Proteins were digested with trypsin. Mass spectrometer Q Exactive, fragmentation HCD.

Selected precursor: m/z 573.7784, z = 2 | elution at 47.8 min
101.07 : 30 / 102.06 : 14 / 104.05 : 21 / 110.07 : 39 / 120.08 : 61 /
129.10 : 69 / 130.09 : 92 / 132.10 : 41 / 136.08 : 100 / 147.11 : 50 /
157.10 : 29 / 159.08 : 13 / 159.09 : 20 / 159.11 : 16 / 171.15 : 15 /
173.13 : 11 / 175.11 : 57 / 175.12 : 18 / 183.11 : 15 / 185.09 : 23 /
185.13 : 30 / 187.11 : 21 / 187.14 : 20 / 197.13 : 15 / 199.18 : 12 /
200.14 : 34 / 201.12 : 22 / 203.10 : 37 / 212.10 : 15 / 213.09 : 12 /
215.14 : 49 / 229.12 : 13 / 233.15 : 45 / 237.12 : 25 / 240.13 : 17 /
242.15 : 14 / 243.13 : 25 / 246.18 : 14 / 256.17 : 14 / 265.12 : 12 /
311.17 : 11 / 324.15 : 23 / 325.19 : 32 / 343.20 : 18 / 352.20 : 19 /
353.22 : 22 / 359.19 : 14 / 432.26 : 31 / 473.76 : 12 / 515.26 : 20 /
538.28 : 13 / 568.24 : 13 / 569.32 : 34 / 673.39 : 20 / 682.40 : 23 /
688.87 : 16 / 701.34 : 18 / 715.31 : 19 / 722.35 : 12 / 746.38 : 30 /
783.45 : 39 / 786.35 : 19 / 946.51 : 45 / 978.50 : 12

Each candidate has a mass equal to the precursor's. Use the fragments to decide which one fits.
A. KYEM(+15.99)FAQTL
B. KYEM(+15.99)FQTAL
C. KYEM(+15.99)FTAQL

The answer is A. Number of matched b and y ions: 5 for A, 3 for B and 3 for C.

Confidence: very high
Marked peaks: 136.08 (imm Y) | 120.08 (imm F) | 215.14 (y_2-H2O) | 233.15 (y_2) | 132.10 (y_1) | 101.07 (imm Q) | 104.05 (imm M) | 715.31 (b_5) | 786.35 (b_6) | 343.20 (y_3-H2O) | 102.06 (imm E) | 568.24 (b_4) | 722.35 (b_6-CH4SO)